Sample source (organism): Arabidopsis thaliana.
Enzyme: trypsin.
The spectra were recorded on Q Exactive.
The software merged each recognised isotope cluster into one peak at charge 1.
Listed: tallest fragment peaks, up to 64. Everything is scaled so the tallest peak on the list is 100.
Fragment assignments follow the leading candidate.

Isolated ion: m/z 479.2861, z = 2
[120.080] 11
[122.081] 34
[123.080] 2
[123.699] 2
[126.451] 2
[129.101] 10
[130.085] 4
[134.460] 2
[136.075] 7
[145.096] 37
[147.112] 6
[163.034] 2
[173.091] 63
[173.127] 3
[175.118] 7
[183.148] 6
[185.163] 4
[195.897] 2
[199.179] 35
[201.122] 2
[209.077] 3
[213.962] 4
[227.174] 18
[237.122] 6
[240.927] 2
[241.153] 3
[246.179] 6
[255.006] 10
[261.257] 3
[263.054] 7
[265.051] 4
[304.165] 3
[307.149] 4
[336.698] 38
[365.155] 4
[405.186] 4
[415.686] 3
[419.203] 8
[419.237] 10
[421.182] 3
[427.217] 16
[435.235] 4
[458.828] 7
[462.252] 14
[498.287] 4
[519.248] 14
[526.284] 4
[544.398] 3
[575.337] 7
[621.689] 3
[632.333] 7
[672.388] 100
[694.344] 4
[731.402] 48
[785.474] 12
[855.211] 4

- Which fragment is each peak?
  y6+ 672.388
b2+ 173.091
y6++ 336.698
a2+ 145.096
internal PISE 427.217
y4+ 462.252
y7+ 785.474
y1-H2O+ 129.101
y5+ 575.337
y2+ 246.179
y1+ 147.112
internal PISEV 526.284
y1-NH3+ 130.085
internal IS-CO 173.127
internal IS 201.122

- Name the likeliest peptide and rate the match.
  {"TALPISEVK": "confident"}

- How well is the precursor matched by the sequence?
  The calculated m/z comes out at 479.2844, for an error of +3.5 ppm.

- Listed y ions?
  y1, y2, y4, y5, y6 and y7.